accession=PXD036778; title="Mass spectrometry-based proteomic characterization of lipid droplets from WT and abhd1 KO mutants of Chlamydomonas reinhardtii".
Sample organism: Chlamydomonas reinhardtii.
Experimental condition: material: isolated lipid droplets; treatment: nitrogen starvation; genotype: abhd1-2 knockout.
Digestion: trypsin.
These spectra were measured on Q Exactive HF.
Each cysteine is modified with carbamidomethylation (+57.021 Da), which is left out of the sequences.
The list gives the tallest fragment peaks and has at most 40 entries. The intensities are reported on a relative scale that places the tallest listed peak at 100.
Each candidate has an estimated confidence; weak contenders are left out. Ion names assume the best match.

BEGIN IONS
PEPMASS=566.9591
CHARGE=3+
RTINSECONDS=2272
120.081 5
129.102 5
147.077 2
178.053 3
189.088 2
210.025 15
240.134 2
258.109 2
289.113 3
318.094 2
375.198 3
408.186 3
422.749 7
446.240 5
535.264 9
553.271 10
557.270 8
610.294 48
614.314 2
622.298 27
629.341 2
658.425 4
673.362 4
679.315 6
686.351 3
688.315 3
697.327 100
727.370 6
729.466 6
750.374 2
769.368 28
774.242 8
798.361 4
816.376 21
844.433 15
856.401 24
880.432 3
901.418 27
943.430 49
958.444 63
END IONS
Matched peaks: 375.198 = y4 | 446.240 = y5 | 673.362 = y7 | 318.094 = b3 | 688.315 = b6 | 816.376 = b7 | 557.270 = y6-NH3 | 798.361 = b7-H2O
Peptide call: SDDLEKQPLVQAGGKN - probable, 90%
Mods: none; Elemental formula: C71H119N21O27; Monoisotopic mass: 1697.8584 Da; Error: -1.7 ppm; Explained intensity: 9%; Bonds covered: 6 of 15; Protein match: Sugar phosphate transporter domain-containing protein (CHLRE_09g415900v5, A0A2K3DG09); Protein positions: 317-332; Taxon: Chlamydomonas reinhardtii; Order not shown by the fragments: S1-D3, L4-K6, P8-L9, V10-Q11, G13-N16
Likely also present: STSSFSCLSR (2+), giving 189.088 = b2 | 535.264 = y4 | 622.298 = y5 | 769.368 = y6 | 856.401 = y7 | 943.430 = y8